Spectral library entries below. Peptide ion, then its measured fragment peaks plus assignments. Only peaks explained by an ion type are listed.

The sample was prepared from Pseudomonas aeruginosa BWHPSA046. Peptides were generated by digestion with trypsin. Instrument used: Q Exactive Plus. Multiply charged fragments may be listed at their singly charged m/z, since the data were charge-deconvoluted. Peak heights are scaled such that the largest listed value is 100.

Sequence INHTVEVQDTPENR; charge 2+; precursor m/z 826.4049
[1651.798,100] <precursor>
[1406.660,51] <y12-H2O>
[1287.620,81] <y11>
[1186.561,63] <y10>
[1087.507,46] <y9>
[958.462,27] <y8>
[859.387,17] <y7>
[712.843,37] <y12^2>
[616.302,39] <y5>
[515.259,23] <y4>
[466.240,21] <b4>
[448.223,13] <b4-H2O>
[365.194,17] <b3>
[175.119,9] <y1>
Est. probability: 0.99

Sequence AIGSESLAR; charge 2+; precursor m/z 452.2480
[719.368,100] <y7>
[701.353,5] <y7-H2O>
[662.347,8] <y6>
[575.314,6] <y5>
[446.272,6] <y4>
[246.156,21] <y2>
[242.151,3] <b3>
[185.128,23] <b2>
[175.119,7] <y1>
[157.133,88] <a2>
Est. probability: 0.99